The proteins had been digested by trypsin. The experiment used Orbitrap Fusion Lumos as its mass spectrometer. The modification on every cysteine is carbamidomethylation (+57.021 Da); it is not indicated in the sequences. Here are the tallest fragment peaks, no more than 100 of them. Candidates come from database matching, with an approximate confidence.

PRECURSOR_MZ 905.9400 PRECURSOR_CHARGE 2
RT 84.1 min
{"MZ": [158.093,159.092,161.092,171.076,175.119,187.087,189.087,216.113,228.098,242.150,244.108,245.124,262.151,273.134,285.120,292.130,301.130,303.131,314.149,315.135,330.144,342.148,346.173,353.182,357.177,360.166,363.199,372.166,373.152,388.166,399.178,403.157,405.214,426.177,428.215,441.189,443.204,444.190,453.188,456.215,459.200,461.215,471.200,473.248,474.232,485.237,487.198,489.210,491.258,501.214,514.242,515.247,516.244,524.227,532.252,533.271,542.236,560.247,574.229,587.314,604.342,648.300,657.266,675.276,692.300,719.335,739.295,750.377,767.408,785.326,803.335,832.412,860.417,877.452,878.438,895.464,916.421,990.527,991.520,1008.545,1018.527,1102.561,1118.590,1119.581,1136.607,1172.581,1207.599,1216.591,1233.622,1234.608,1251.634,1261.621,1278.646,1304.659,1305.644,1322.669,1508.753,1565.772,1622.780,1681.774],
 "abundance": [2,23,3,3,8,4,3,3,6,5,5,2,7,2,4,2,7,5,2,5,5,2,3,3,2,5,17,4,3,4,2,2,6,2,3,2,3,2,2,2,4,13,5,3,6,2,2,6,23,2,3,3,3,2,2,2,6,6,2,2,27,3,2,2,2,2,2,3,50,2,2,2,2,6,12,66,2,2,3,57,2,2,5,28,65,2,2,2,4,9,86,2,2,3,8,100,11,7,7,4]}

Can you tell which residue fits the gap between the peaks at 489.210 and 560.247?
The gap comes to 71.037. The residue that fits is alanine (A), residue mass 71.037.

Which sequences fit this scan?
TSGGWADQLQYLQTSR (confidence 99%)

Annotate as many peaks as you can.
y1 (175.119), y2 (262.151), y3 (363.199), y4 (491.258), y5 (604.342), y6 (767.408), y7 (895.464), y8 (1008.545), y9 (1136.607), y10 (1251.634), y11 (1322.669), y12 (1508.753), y13 (1565.772), y14 (1622.780), b2 (189.087), b4 (303.131), b5 (489.210), b6 (560.247), b7 (675.276), b8 (803.335), b9 (916.421), y1-NH3 (158.093), y2-NH3 (245.124), y3-NH3 (346.173), y4-H2O (473.248), y4-NH3 (474.232), y5-NH3 (587.314), y6-NH3 (750.377), y7-H2O (877.452), y7-NH3 (878.438), y8-NH3 (991.520), y9-H2O (1118.590), y9-NH3 (1119.581), y10-H2O (1233.622), y10-NH3 (1234.608), y11-H2O (1304.659), y11-NH3 (1305.644), b2-H2O (171.076), b3-H2O (228.098), b4-H2O (285.120), b5-H2O (471.200), b6-H2O (542.236), b7-H2O (657.266), b8-H2O (785.326), a2 (161.092), a5 (461.215), a6 (532.252), int GW-CO (216.113), int QL (242.150), int GW (244.108), int QY (292.130), int GGW (301.130), int DQL (357.177), int GGWA (372.166), int WAD (373.152), int LQY (405.214), int ADQL (428.215), int DQLQ (485.237), int WADQ (501.214), int QLQY (533.271), Imm-W (159.092)

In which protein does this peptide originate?
Uncharacterized protein (g.33526, A0A1B6EZ02, Cuerna arida), residues 125 to 140.